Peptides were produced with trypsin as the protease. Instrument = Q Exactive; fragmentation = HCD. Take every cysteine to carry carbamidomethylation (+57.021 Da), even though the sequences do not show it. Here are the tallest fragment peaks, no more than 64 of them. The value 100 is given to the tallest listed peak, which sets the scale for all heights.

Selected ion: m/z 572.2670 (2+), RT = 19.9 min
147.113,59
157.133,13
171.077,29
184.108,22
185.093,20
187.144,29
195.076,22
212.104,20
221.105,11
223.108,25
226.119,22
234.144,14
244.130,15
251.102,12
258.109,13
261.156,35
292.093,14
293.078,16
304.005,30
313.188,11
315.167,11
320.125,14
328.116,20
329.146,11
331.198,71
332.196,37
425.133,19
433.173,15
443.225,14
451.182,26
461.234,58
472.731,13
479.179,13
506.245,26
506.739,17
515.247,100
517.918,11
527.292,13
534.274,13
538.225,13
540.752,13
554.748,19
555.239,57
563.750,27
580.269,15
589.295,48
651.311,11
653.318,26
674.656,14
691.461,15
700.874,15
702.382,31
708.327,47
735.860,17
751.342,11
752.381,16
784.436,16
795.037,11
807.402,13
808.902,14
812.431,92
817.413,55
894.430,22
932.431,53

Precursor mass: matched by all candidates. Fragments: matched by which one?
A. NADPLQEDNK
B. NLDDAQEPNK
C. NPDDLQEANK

C, NPDDLQEANK.

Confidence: 0.99
Ions assigned:
ion	m/z
y9++	515.247
y1	147.113
y4	461.234
b5	555.239
y7	817.413
y8	932.431
y5	589.295
y3	332.196
y2	261.156
y6	702.382
prec-NH3++	563.750
y9-H2O++	506.245
a2	184.108
b2-NH3	195.076
PDD internal	328.116
b2	212.104
b4-NH3	425.133
y9-NH3++	506.739
y2-NH3	244.130
y4-H2O	443.225
QE internal	258.109
QEA internal	329.146
y3-NH3	315.167
Probably mixed in: SYSVGASGSSSR [z=2] - b2 251.102, y6 580.269, y7 651.311, y8 708.327, y9 807.402, y10 894.430